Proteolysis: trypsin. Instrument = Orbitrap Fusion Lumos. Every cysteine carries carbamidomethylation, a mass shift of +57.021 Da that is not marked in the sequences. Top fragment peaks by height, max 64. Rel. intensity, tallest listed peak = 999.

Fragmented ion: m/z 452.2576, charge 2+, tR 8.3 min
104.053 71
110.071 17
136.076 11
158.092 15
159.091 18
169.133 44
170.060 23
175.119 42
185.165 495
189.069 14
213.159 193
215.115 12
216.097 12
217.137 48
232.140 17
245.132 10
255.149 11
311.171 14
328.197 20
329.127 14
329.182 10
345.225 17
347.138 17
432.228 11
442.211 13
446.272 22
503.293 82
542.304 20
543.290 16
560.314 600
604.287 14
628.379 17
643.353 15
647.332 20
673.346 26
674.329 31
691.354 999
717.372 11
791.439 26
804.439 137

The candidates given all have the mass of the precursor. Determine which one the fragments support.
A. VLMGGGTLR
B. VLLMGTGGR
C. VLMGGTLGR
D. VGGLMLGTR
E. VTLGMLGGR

C - VLMGGTLGR. Count the b and y ions that match: 7 for A, 5 for B, 9 for C, 3 for D and 3 for E.

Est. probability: 99%
Marked peaks: 175.119 = y1, 232.140 = y2, 345.225 = y3, 446.272 = y4, 503.293 = y5, 560.314 = y6, 691.354 = y7, 804.439 = y8, 213.159 = b2, 158.092 = y1-NH3, 215.115 = y2-NH3, 328.197 = y3-NH3, 542.304 = y6-H2O, 543.290 = y6-NH3, 673.346 = y7-H2O, 674.329 = y7-NH3, 185.165 = a2, 189.069 = internal MG, 216.097 = internal GGT, 217.137 = internal LM-CO, 245.132 = internal LM, 329.182 = internal GGTL, 347.138 = internal MGGT, 104.053 = M immonium